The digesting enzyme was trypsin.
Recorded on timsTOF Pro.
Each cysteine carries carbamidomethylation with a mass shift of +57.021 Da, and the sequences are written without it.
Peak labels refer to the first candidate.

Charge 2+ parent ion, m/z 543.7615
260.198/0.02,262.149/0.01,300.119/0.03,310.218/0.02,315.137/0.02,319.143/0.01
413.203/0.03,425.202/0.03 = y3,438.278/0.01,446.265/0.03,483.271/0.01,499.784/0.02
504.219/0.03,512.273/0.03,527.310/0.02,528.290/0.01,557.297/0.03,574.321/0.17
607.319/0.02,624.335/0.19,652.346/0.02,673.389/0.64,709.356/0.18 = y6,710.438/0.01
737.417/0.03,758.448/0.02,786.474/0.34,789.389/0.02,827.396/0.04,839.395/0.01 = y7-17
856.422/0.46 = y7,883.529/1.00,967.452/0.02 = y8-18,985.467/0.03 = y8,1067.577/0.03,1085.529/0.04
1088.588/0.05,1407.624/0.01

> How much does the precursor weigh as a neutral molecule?
Mass (neutral) 1085.508 Da, computed as (m/z − 1.00728) × 2.

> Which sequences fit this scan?
TEFGNIYDK - 99%

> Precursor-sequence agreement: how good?
We calculate m/z 543.7587, so the error is +5.1 ppm.